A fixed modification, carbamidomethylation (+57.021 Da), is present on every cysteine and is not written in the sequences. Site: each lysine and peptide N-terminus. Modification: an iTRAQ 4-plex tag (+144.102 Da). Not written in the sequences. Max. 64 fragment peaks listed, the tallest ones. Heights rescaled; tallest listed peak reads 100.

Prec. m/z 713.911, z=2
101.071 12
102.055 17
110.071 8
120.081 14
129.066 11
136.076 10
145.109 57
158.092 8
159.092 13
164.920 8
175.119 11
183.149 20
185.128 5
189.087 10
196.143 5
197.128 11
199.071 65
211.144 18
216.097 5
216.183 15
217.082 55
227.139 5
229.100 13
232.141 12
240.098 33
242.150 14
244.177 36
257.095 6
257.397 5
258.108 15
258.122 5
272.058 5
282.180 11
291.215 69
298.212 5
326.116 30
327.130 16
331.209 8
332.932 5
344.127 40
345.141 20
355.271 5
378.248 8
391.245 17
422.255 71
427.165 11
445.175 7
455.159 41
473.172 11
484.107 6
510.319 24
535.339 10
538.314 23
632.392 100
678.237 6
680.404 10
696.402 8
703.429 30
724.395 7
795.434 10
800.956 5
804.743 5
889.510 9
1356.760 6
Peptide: VFFWAPIMK (0.99)
PTMs: only the fixed ones
Monoisotopic mass: 1425.8086 Da
From protein: Mitochondrial pyruvate carrier 2 (Mpc2, Q9D023)
Protein positions: 41-49
Species: Mus musculus
Identified fragments: {"120.081": "immonium F", "145.109": "whole tag", "159.092": "immonium W", "216.183": "a1", "244.177": "b1", "282.180": "internal-API", "291.215": "y1", "391.245": "b2", "422.255": "y2", "510.319": "a3", "535.339": "y3", "538.314": "b3", "632.392": "y4", "696.402": "a4", "703.429": "y5", "724.395": "b4", "795.434": "b5", "889.510": "y6"}

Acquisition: The specimen is from Mus musculus. Recorded for this sample: material: sperm; itraq mix: Cmtm4 knockout and wild type. The digesting enzyme was trypsin. Mass spectrometer used: Q Exactive.